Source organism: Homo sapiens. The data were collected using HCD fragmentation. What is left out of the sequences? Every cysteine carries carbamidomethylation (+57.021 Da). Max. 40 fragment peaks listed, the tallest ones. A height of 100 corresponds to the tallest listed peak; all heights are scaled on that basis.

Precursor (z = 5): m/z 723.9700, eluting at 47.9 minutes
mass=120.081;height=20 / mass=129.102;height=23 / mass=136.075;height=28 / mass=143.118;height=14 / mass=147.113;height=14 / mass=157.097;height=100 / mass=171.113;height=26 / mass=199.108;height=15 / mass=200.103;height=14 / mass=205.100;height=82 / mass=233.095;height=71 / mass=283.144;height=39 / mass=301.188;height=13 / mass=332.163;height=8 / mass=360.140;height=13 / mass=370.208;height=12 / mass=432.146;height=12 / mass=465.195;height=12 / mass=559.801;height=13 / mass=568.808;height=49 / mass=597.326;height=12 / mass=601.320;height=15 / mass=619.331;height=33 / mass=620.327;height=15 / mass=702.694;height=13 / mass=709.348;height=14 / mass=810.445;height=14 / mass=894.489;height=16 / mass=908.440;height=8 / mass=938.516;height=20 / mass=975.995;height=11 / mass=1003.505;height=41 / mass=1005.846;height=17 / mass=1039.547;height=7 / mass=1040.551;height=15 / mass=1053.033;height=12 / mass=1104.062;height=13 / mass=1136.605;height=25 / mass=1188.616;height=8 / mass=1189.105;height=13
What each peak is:
205.10: a2
233.10: b2
1003.51: y18(2+)
619.33: y5
129.10: y1-18
120.08: imm(F)
894.49: y7
147.11: y1
360.14: internal PMM
370.21: internal VAAQ
1053.03: y19(2+)
1188.62: y22(2+)
332.16: b3
Proposed sequence: TMVAAQVMGNHVAVTVGGSNGHFELNVFKPMMIK isolated at M+1
Conf.: 60%
Precursor neutral mass: 3614.814 Da (M+1 peak)